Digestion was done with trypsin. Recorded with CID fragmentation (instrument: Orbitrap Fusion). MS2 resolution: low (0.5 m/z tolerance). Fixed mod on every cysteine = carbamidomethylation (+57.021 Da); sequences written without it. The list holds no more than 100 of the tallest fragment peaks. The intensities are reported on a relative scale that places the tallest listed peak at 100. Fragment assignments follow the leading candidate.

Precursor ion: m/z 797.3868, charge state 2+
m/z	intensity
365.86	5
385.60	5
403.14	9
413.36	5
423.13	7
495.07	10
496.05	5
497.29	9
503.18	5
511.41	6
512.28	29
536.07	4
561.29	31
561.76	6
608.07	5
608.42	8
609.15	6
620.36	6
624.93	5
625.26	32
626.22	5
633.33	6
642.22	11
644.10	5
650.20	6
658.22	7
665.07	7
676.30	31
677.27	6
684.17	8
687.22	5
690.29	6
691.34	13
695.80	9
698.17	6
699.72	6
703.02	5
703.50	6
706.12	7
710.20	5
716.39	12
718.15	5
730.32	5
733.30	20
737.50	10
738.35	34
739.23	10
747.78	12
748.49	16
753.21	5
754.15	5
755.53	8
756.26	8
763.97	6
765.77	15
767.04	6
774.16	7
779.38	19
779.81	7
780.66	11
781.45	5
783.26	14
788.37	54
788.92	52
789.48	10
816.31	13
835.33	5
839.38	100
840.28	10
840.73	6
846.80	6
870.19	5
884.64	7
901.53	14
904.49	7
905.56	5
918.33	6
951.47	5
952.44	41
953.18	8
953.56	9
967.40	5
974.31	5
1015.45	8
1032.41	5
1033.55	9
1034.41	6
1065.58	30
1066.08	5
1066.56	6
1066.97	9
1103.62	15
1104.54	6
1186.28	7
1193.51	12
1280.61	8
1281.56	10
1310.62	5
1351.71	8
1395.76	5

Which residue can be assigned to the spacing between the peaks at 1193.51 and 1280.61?
Difference 87.10, in line with serine (S) (residue mass 87.03).

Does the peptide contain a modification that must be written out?
No, nothing to report.

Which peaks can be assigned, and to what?
| m/z | ion |
|---|---|
| 512.28 | b6-NH3 |
| 561.29 | y5 |
| 625.26 | b7-NH3 |
| 626.22 | b7-NH3 M+1 |
| 642.22 | b7 |
| 676.30 | y6 |
| 677.27 | y6 M+1 |
| 733.30 | y14++ |
| 738.35 | b8-NH3 |
| 739.23 | b8-NH3 M+1 |
| 755.53 | b8 |
| 788.37 | p-H2O++ |
| 839.38 | y7 |
| 840.28 | y7 M+1 |
| 952.44 | y8 |
| 1015.45 | b10-H2O |
| 1033.55 | b10 |
| 1034.41 | b10 M+1 |
| 1065.58 | y9 |
| 1193.51 | y11 |
| 1280.61 | y12 |
| 1351.71 | y13 |

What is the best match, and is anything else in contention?
1. QNASGALIYDPESTK	0.99

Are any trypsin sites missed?
None were missed.

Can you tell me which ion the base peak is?
At m/z 839.38 the ion is y7, which denotes the last 7 residues (YDPESTK), charge 1+.